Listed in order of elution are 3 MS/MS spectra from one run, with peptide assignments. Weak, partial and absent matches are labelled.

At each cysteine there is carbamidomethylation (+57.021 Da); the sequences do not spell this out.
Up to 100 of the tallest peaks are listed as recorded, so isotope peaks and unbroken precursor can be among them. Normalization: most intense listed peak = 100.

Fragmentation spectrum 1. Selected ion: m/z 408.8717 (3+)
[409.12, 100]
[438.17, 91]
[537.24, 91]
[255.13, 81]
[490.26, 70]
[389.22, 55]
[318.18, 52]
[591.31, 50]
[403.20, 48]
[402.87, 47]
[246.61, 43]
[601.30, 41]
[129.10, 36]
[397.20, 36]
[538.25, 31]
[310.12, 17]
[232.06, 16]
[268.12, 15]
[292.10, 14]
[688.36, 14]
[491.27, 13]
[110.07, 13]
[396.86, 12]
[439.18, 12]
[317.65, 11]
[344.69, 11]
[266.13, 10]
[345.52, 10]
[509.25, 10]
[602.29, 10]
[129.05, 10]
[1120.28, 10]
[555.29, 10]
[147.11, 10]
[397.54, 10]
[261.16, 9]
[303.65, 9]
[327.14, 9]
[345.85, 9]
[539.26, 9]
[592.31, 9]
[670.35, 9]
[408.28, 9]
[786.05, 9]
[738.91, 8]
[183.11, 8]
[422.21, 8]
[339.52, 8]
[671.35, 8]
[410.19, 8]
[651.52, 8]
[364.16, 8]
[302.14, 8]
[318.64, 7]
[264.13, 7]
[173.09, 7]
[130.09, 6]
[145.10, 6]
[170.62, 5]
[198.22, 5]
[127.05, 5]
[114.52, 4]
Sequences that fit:
1. GDHQVPTTAGNK - 0.99
Protein's organism: Homo sapiens
Ions assigned: 147.11 y1 +K; 261.16 y2 +N; 318.18 y3 +G; 389.22 y4 +A; 490.26 y5 +T; 591.31 y6 +T; 688.36 y7 +P; 344.69 y7^2; 310.12 b3 +GDH; 438.17 b4 +Q; 537.24 b5 +V; 317.65 b6^2 +P; 129.10 y1-18; 130.09 y1-17; 670.35 y7-18; 292.10 b3-18; 509.25 a5; 402.87 prec-18^3; 403.20 prec-17^3; 145.10 internal-TA-28; 173.09 internal-TA; 266.13 internal-HQ; 110.07 immonium H; 439.18 b4+i; 491.27 y5+i; 538.25 b5+i; 539.26 b5+2i; 592.31 y6+i

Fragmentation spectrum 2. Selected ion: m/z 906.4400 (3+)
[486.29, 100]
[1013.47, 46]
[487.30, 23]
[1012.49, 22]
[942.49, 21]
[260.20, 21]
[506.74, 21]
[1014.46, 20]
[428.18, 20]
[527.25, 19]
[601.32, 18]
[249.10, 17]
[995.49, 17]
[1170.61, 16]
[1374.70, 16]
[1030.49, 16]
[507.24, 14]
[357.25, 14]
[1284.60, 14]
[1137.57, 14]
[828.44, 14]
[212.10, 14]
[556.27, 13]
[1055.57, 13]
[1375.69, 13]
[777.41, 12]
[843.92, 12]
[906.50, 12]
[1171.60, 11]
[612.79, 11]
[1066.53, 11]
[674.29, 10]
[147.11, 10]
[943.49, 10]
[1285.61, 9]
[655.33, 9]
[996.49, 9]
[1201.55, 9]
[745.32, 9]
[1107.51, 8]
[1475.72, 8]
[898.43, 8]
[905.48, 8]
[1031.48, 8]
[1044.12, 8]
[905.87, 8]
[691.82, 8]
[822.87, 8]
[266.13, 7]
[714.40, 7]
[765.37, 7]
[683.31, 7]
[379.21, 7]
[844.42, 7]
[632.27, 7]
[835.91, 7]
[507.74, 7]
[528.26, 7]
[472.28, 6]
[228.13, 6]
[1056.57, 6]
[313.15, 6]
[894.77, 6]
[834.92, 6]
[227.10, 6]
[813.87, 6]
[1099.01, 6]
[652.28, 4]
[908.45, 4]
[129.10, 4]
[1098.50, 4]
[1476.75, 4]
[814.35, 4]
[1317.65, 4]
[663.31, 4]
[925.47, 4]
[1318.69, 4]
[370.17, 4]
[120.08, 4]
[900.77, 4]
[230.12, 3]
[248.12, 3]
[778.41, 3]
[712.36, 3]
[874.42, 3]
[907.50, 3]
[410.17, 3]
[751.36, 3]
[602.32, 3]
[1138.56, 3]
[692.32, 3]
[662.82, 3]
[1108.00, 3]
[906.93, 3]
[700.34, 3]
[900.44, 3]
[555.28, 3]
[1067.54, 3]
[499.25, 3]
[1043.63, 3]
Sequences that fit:
1. QHIGHVGWDPNTGFDLNNLDPELK at M+1 - 0.90
Protein's organism: Homo sapiens
Ions assigned: 147.11 y1 +K; 260.20 y2 +L; 486.29 y4 +PE; 601.32 y5 +D; 714.40 y6 +L; 828.44 y7 +N; 942.49 y8 +N; 1055.57 y9 +L; 1170.61 y10 +D; 1317.65 y11 +F; 1374.70 y12 +G; 1475.72 y13 +T; 843.92 y15^2 +PN; 266.13 b2 +QH; 379.21 b3 +I; 1030.49 b9; 700.34 b13^2; 129.10 y1-18; 925.47 y8-17; 834.92 y15-18^2; 248.12 b2-18; 249.10 b2-17; 555.28 b5-18; 556.27 b5-17; 655.33 b6-17; 712.36 b7-17; 898.43 b8-17; 1012.49 b9-18; 1013.47 b9-17; 506.74 b9-18^2; 612.79 b11-17^2; 662.82 b12-18^2; 663.31 b12-17^2; 691.82 b13-17^2; 822.87 b15-17^2; 1107.51 b20-17^2; 900.44 prec-17^3; 212.10 internal-PN; 227.10 internal-PE; 228.13 internal-LN; 313.15 internal-PNT; 370.17 internal-PNTG; 428.18 internal-DPNT; 632.27 internal-PNTGFD; 120.08 immonium F; 487.30 y4+i; 602.32 y5+i; 692.32 b13-17^2+i; 844.42 y15^2+i; 900.77 prec-17^3+i; 943.49 y8+i; 1014.46 b9-17+i; 1056.57 y9+i; 1108.00 b20-17^2+i; 1171.60 y10+i

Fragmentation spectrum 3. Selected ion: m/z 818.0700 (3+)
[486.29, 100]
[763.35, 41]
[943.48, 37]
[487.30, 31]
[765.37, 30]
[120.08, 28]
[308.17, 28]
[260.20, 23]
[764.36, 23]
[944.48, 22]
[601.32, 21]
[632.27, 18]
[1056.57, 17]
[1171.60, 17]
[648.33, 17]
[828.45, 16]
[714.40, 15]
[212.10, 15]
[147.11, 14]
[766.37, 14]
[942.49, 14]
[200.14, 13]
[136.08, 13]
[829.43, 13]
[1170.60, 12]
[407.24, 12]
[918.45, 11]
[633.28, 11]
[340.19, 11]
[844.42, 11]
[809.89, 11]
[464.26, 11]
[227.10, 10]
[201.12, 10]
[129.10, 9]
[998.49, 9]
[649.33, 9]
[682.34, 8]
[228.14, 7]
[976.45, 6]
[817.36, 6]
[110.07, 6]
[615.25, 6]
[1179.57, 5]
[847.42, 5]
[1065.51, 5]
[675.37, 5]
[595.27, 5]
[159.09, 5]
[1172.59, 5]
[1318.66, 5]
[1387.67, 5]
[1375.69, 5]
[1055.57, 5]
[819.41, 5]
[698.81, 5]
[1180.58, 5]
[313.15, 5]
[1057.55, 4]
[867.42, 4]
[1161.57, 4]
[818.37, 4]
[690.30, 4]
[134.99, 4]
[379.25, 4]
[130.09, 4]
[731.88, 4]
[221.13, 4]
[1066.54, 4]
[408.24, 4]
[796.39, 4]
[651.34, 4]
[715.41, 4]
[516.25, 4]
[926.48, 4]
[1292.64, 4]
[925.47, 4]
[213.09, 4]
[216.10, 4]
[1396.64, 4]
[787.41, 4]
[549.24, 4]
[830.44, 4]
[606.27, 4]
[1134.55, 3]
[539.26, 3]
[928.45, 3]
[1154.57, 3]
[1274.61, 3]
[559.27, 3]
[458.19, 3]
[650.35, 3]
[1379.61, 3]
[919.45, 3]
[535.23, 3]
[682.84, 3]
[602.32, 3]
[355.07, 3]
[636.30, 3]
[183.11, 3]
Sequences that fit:
1. IGHVGWDPNTGFDLNN(+0.98)LDPELK - 0.55
2. IGHVGWDPNTGFDLN(+0.98)NLDPELK - 0.40
Protein's organism: Homo sapiens
Ions assigned (best match): 147.11 y1 +K; 260.20 y2 +L; 486.29 y4 +PE; 601.32 y5 +D; 714.40 y6 +L; 829.43 y7 +N(+0.98); 943.48 y8 +N; 1056.57 y9 +L; 1171.60 y10 +D; 1318.66 y11 +F; 1375.69 y12 +G; 844.42 y15^2 +PNT; 308.17 b3 +IGH; 407.24 b4 +V; 464.26 b5 +G; 650.35 b6 +W; 765.37 b7 +D; 976.45 b9 +PN; 539.26 b10^2 +T; 1134.55 b11 +G; 1396.64 b13 +FD; 698.81 b13^2; 129.10 y1-18; 130.09 y1-17; 925.47 y8-18; 1154.57 y10-17; 1161.57 y21-17^2; 1379.61 b13-17; 690.30 b13-17^2; 379.25 a4; 200.14 internal-LN-28; 212.10 internal-PN; 213.09 internal-DP; 216.10 internal-NT; 227.10 internal-PE; 228.14 internal-LN; 313.15 internal-PNT; 340.19 internal-PEL; 458.19 internal-DLNN(+0.98); 632.27 internal-PNTGFD; 110.07 immonium H; 120.08 immonium F; 159.09 immonium W; 408.24 b4+i; 487.30 y4+i; 715.41 y6+i; 766.37 b7+i; 830.44 y7+i; 926.48 y8-18+i; 944.48 y8+i

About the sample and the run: organism=Homo sapiens. Precursor fragmentation: HCD.